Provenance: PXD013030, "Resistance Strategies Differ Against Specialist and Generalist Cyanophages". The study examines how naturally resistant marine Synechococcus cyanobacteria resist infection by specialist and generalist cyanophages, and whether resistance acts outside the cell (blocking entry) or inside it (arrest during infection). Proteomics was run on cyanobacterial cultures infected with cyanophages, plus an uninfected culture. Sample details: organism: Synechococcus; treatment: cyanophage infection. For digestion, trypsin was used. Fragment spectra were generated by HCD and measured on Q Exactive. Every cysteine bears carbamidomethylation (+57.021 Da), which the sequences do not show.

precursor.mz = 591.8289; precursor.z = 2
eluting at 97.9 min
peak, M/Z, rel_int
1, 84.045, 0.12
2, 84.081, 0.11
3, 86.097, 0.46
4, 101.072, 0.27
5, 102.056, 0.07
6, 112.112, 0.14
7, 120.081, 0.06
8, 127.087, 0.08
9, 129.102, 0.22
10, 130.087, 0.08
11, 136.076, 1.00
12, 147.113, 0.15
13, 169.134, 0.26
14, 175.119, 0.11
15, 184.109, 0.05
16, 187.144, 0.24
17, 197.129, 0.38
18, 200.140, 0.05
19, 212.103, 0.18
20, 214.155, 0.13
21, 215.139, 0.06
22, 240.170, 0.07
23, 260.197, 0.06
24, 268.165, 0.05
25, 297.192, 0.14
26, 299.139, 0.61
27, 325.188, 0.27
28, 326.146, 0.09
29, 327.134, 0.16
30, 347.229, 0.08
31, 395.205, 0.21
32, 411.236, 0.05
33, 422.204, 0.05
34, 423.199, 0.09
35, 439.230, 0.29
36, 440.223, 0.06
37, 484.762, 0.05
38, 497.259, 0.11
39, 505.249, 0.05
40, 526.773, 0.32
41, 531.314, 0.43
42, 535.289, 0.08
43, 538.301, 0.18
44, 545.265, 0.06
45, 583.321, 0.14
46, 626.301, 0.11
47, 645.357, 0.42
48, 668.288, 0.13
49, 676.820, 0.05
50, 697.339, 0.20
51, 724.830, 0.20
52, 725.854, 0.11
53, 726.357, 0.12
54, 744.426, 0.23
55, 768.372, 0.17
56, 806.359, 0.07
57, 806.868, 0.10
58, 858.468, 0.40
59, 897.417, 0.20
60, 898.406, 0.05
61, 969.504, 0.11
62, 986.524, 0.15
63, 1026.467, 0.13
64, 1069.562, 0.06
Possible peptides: no peptide assigned
Precursor neutral mass: 1181.643 Da